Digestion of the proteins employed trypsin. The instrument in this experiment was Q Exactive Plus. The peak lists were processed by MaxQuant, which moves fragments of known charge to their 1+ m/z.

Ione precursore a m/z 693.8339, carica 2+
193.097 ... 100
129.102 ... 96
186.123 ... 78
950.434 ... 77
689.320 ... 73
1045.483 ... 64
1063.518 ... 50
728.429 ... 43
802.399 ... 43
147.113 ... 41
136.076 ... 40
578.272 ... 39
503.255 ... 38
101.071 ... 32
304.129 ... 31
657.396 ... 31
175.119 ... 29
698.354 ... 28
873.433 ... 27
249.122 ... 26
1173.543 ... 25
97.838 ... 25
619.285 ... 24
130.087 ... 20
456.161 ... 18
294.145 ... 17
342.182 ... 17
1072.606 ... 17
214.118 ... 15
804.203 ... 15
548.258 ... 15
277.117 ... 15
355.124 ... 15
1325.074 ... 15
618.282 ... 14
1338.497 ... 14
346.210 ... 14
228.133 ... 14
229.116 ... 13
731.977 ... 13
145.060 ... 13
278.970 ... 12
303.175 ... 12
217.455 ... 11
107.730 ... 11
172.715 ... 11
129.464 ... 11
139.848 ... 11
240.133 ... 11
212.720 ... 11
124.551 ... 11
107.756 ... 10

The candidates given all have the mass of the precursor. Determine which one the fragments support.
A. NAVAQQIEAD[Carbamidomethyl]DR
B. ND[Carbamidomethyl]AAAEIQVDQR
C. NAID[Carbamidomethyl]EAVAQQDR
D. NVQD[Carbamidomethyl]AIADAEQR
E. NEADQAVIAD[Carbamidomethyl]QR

D, that is, NVQD[Carbamidomethyl]AIADAEQR.

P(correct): 0.90
Matched peaks:
101.071	Imm-Q
175.119	y1+
186.123	a2+
214.118	b2+
303.175	y2+
342.182	b3+
503.255	y4+
578.272	y10-H2O++
618.282	y5+
689.320	y6+
698.354	b6+
802.399	y7+
873.433	y8+
1045.483	y9+
1173.543	y10+